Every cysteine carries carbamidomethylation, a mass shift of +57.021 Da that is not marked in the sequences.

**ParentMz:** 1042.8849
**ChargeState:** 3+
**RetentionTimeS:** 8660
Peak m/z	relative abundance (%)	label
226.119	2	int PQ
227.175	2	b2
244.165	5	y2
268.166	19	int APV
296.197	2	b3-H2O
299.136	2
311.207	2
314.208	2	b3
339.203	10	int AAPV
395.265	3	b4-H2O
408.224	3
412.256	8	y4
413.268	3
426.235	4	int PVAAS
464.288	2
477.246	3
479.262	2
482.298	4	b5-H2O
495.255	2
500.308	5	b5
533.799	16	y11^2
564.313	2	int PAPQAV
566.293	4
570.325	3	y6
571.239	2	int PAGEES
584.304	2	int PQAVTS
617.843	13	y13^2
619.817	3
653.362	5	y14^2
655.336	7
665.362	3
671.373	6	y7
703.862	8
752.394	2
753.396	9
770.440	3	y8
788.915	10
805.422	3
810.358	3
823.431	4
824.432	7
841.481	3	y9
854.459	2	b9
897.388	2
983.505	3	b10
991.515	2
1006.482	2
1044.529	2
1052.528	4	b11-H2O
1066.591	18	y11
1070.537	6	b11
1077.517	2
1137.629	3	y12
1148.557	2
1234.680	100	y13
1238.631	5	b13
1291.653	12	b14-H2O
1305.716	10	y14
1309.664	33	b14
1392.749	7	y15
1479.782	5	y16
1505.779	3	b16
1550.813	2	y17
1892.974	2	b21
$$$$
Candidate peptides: {"ILSVSPAGEESPAAPVAASSAPAPQAVTSAPAPK": "99%"}
Elemental formula: C137H224N36O47
Theoretical neutral mass: 3125.6245 Da
Error: +2.7 ppm
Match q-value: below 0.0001
Neutral mass: 3125.633 Da
Stretches of unproven order: V4-S5, P6-E9, P12-A13, P15-V16, P24-Q25, S29-A30, P31-A32, P33-K34

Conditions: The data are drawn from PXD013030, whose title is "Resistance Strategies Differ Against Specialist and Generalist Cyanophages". Recorded for this sample: organism: Synechococcus; treatment: cyanophage infection. For digestion, trypsin was used. Spectra from Q Exactive, fragmentation method HCD.